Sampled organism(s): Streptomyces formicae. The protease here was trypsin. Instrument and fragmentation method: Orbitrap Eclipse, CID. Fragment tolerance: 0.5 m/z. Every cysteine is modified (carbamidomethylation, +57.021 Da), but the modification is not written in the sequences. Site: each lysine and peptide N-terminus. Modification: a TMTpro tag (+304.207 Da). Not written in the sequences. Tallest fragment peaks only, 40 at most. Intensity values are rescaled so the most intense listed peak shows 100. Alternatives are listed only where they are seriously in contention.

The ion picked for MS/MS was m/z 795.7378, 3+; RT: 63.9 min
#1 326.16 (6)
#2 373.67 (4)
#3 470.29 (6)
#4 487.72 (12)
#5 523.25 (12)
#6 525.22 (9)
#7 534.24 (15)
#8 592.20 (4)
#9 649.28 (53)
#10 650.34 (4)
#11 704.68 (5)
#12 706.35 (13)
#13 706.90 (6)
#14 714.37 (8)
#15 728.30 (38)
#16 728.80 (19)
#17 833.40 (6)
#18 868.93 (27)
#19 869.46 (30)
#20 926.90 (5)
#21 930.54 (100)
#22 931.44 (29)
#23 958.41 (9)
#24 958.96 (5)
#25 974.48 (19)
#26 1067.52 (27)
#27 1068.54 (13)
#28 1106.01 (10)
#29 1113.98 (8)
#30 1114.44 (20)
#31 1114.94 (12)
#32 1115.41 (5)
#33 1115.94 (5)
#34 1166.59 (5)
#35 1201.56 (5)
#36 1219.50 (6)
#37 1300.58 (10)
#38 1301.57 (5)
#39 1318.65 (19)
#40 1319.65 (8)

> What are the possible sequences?
GGDDPLDASSVHPEAYPVVR, 99%

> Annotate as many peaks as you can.
b5²⁺: 373.67
y4: 470.29
b7²⁺: 487.72
b8²⁺: 523.25
b3: 534.24
b4: 649.28
b4 13C: 650.34
y13²⁺: 706.35
b12²⁺: 728.80
y7: 833.40
y16²⁺: 868.93
y17²⁺: 926.90
y8: 930.54
y8 13C: 931.44
b16²⁺: 958.41
b7: 974.48
y9: 1067.52
y9 13C: 1068.54
b19²⁺: 1106.01
b9-H2O: 1114.44
y10: 1166.59
b10-H2O: 1201.56
b10: 1219.50
b11-H2O: 1300.58
b11-H2O 13C: 1301.57
b11: 1318.65
b11 13C: 1319.65

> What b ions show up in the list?
b3, b4, b5, b7, b8, b10, b11, b12, b16 and b19.

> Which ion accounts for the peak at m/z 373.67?
For m/z 373.67, the assignment is b5²⁺: the first 5 residues (GGDDP), charge 2+.

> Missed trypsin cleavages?
No, none.